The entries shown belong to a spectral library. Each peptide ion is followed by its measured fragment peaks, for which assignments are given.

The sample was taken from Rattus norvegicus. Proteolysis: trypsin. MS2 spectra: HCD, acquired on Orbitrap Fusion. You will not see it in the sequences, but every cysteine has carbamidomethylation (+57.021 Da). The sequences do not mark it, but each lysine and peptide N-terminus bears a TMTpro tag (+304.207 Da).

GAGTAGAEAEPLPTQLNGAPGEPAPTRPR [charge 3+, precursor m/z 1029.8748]
(173.498 9)
(175.119 15) <y1>
(183.149 15)
(201.087 13) <internal AE>
(230.170 22)
(258.108 9) <internal GAE>
(272.172 36) <y2>
(284.124 12) <internal PGE>
(305.214 9) <intact tag>
(309.155 15) <internal PTQ-H2O>
(313.690 15) <y5(2+)>
(327.166 31) <internal PTQ>
(360.204 41)
(362.236 26) <b1>
(395.722 31)
(397.735 83) <y7(2+)>
(405.278 10) <a2>
(433.273 29) <b2>
(460.244 25)
(490.295 16) <b3>
(495.762 19)
(539.293 34) <y10(2+)>
(591.342 30) <b4>
(596.348 10)
(597.351 11)
(609.346 18) <y5-NH3>
(626.373 21) <y5>
(638.362 9)
(662.379 35) <b5>
(716.886 10) <y14(2+)>
(719.400 28) <b6>
(777.436 34) <y7-NH3>
(790.437 31) <b7>
(794.463 59) <y7>
(832.459 10)
(879.965 40) <y17(2+)>
(880.466 47) <y17(2+) 13C>
(919.480 45) <b8>
(976.524 11) <y19-NH3(2+)>
(985.033 66) <y19(2+)>
(985.535 100) <y19(2+) 13C>
(990.517 26) <b9>
(1015.536 15)
(1017.546 10)
(1018.537 9)
(1024.206 19) <precursor-NH3(3+)>
(1060.553 33) <y10-NH3>
(1077.579 27) <y10>
(1085.073 24) <y21(2+)>
(1091.565 10) <a10>
(1119.559 73) <b10>
(1249.645 14)
(1300.167 10)
(1328.681 13)
(1329.696 26) <b12>
(1428.726 9)
(1430.231 15)
(1444.739 10)
(1455.238 9)
(1455.732 22)
(1457.742 22)
(1463.742 13)
(1464.243 56)
(1741.900 10) <y17-NH3>
Assignment confidence: 99%

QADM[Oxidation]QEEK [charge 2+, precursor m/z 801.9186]
(173.499 26)
(203.102 3)
(230.170 26)
(232.177 5)
(233.180 7)
(248.194 3)
(276.216 4)
(300.156 7)
(305.215 18) <intact tag>
(322.241 3)
(323.225 12)
(348.257 4)
(388.288 5)
(397.208 22)
(405.278 12) <a1>
(406.262 24)
(433.273 29) <b1>
(442.273 4)
(451.320 27) <y1>
(476.315 3) <a2>
(504.310 13) <b2>
(580.363 14) <y2>
(591.342 9) <a3>
(619.337 34) <b3>
(634.374 3)
(702.374 6) <b4-CH4SO>
(709.404 10) <y3>
(726.900 4)
(727.392 21)
(734.402 3)
(736.425 3)
(738.428 3)
(760.913 5)
(761.408 7)
(766.375 3) <b4>
(769.919 100) <precursor-CH4SO(2+)>
(792.913 4) <precursor-H2O(2+)>
(794.407 5)
(820.439 5) <y4-NH3>
(830.433 8) <b5-CH4SO>
(837.463 7) <y4>
(894.433 3) <b5>
(920.500 18) <y5-CH4SO>
(931.479 3)
(959.474 10) <b6-CH4SO>
(984.497 3) <y5>
(1023.472 3) <b6>
(1035.529 6) <y6-CH4SO>
(1088.519 12) <b7-CH4SO>
(1106.563 10) <y7-CH4SO>
(1234.625 4)
(1309.669 4)
(1361.674 5)
(1365.688 4)
(1366.684 4)
(1377.695 11)
(1378.693 25)
(1381.704 16)
(1382.708 18)
(1383.711 23)
(1442.691 8)
(1444.699 4)
(1445.704 5)
(1447.705 6)
Assignment confidence: 99%

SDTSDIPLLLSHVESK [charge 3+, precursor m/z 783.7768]
(120.081 5)
(136.076 4)
(156.077 3)
(173.499 16)
(175.119 3)
(183.149 19) <internal IP-CO>
(197.103 6) <internal SH-CO>
(209.140 10) <internal HV-CO>
(211.144 26) <internal IP>
(225.098 17) <internal SH>
(230.170 14)
(233.180 8)
(237.135 7) <internal HV>
(304.664 3)
(305.214 13) <intact tag>
(323.225 5)
(324.167 5) <internal SHV>
(324.228 20) <internal IPL>
(330.170 5)
(338.182 6) <internal LSH>
(348.166 4)
(387.684 3)
(388.288 5)
(392.247 5) <b1>
(396.688 6)
(405.694 3)
(437.251 3) <internal LSHV>
(437.312 3) <internal IPLL>
(451.320 25) <y1>
(452.264 15) <y5(2+)>
(453.209 4) <internal SHVE>
(462.236 15)
(495.781 4) <y6(2+)>
(507.273 19) <b2>
(510.762 35)
(538.352 36) <y2>
(567.304 7)
(608.321 6) <b3>
(623.846 4)
(649.384 8) <y3-H2O>
(666.393 4)
(667.395 61) <y3>
(672.395 5)
(695.354 3) <b4>
(713.933 4) <y10(2+)>
(760.471 3)
(766.463 35) <y4>
(792.370 5) <b5-H2O>
(809.378 7)
(810.380 100) <b5>
(895.470 5) <a6>
(903.522 15) <y5>
(905.453 5) <b6-H2O>
(922.462 5)
(923.464 91) <b6>
(990.553 17) <y6>
(1020.516 5) <b7>
(1103.639 9) <y7>
(1133.601 18) <b8>
(1246.687 8) <b9>
(1359.768 3) <b10>
(1426.861 8) <y10>
(1428.790 3) <b11-H2O>
(1446.802 4) <b11>
Assignment confidence: 99%

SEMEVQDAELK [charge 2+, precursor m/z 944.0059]
(173.498 49)
(175.119 8)
(230.170 68)
(232.177 22)
(233.180 34)
(305.214 78) <intact tag>
(315.130 7) <internal QDA>
(348.257 12)
(366.267 8)
(376.288 54)
(388.288 16)
(392.247 29) <b1>
(404.283 85)
(420.241 12)
(451.320 100) <y1>
(487.320 19)
(489.336 8)
(493.294 8) <a2>
(521.289 45) <b2>
(538.352 75)
(551.318 20)
(564.404 50) <y2>
(572.407 10)
(600.404 12)
(624.334 7) <a3>
(652.330 22) <b3>
(653.378 15)
(693.446 12) <y3>
(753.375 18) <a4>
(764.483 44) <y4>
(780.373 8)
(781.372 68) <b4>
(786.468 12)
(802.978 7)
(821.469 63)
(829.896 7)
(852.447 15) <a5>
(879.509 20) <y5>
(880.441 44) <b5>
(912.015 91)
(935.003 14) <precursor-H2O(2+)>
(935.510 19) <precursor-H2O(2+) 13C>
(1001.558 16)
(1006.518 8)
(1007.570 20) <y6>
(1008.498 18) <b6>
(1036.562 8)
(1106.637 12) <y7>
(1123.525 54) <b7>
(1194.563 23) <b8>
(1222.624 9)
(1285.678 16)
(1323.605 39) <b9>
(1366.718 9) <y9>
(1419.746 8)
(1582.791 13)
(1588.647 8)
(1666.895 14)
(1670.614 7)
(1725.864 11)
(1726.872 15)
(1729.883 9)
(1730.882 15)
(1731.883 22)
Assignment confidence: 99%